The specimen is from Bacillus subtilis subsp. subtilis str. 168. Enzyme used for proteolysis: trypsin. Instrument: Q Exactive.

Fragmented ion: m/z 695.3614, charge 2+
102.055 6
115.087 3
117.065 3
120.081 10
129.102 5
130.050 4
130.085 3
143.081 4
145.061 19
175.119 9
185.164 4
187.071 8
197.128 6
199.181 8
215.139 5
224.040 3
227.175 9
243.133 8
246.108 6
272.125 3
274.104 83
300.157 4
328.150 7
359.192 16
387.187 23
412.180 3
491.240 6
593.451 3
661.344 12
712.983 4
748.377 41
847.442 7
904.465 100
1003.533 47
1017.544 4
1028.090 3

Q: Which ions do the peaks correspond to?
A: 175.119: y1+; 491.240: y5+; 661.344: y7+; 748.377: y8+; 847.442: y9+; 904.465: y10+; 1003.533: y11+; 145.061: b2+; 274.104: b3+; 387.187: b4+; 117.065: a2+; 246.108: a3+; 359.192: a4+; 187.071: int(GE); 215.139: int(EI-CO); 243.133: int(EI); 300.157: int(GEI); 102.055: imm(E)

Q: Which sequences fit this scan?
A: SGEIVGVSGLMGAGR
Confidence: 99%

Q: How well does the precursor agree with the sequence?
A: Since the calculated m/z is 695.3614, the error works out to 0.0 ppm.